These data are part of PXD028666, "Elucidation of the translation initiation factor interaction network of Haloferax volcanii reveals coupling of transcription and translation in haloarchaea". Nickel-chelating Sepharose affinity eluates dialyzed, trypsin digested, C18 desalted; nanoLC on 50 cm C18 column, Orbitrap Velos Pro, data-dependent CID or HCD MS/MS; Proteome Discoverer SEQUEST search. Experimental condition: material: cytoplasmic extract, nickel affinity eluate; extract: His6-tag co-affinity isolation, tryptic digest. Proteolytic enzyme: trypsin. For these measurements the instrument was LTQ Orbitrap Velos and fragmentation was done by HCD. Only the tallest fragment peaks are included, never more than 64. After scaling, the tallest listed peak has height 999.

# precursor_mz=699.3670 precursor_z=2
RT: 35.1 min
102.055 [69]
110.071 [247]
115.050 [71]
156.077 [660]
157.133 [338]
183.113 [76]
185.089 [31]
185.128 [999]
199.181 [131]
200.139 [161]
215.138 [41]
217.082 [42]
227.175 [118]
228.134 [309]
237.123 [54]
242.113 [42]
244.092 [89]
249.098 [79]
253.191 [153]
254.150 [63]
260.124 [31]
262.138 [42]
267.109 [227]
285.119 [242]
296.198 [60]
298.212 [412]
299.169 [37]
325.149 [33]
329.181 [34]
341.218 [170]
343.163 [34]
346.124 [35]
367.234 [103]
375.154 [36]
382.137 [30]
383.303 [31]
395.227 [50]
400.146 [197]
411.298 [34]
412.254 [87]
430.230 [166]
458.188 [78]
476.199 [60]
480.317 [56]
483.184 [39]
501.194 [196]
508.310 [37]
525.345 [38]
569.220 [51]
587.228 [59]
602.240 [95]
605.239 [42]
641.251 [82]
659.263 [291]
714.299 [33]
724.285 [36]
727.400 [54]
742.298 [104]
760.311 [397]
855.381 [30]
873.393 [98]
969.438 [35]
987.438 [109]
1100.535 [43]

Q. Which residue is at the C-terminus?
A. H (histidine).

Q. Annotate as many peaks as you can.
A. 156.077 = y1 +H; 285.119 = y2 +E; 400.146 = y3 +D; 501.194 = y4 +T; 602.240 = y5 +T; 659.263 = y6 +G; 760.311 = y7 +T; 873.393 = y8 +I; 987.438 = y9 +N; 185.128 = b2 +LA; 298.212 = b3 +L; 411.298 = b4 +L; 525.345 = b5 +N; 267.109 = y2-H2O; 382.137 = y3-H2O; 483.184 = y4-H2O; 641.251 = y6-H2O; 742.298 = y7-H2O; 855.381 = y8-H2O; 508.310 = b5-NH3; 157.133 = a2; 383.303 = a4; 199.181 = internal LL-CO; 200.139 = internal LN-CO; 215.138 = internal IT; 217.082 = internal TD; 227.175 = internal LL; 228.134 = internal LN; 242.113 = internal TGT-H2O; 260.124 = internal TGT; 329.181 = internal NIT; 341.218 = internal LLN; 346.124 = internal TDE; 375.154 = internal GTTD; 412.254 = internal ALLN; 102.055 = immonium E; 110.071 = immonium H

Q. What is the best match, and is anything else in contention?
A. LALLNITGTTDEH, confident, 99%

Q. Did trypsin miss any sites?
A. Zero.

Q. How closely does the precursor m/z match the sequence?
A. Taking 699.3672 as the calculated m/z, the error equals -0.3 ppm.

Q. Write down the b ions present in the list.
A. b2, b3, b4 and b5.

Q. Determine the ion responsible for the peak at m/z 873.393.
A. For m/z 873.393, the assignment is y8: the last 8 residues (ITGTTDEH), charge 1+.